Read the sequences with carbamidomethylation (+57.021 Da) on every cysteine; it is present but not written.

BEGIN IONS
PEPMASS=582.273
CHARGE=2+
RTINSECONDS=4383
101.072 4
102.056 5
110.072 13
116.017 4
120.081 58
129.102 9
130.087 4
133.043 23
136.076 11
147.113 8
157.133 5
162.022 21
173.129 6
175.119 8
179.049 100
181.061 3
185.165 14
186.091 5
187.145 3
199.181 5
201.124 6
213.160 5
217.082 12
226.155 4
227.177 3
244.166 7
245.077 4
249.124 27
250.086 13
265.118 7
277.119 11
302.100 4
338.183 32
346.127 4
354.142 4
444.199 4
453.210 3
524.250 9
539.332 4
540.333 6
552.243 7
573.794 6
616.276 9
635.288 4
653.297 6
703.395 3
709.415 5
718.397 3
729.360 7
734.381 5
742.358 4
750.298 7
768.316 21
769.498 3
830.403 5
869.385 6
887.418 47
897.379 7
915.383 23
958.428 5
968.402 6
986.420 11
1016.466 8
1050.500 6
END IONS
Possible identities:
- FEGTIYDYR	high
Chemical formula: C54H74N12O17
Calculated monoisotopic mass: 1162.5295 Da
Explained intensity: 33%
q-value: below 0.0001
Observed mass: 1162.531 Da
Residues whose order the peaks leave open: none
Ion assignments: 102.06 -> immonium E, 120.08 -> immonium F, 136.08 -> immonium Y, 175.12 -> y(1), 249.12 -> a(2), 277.12 -> b(2), 338.18 -> y(2), 453.21 -> y(3), 616.28 -> y(4), 729.36 -> y(5), 830.40 -> y(6), 887.42 -> y(7), 1016.47 -> y(8)

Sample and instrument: Protein digestion was performed with trypsin. Fragmented using HCD.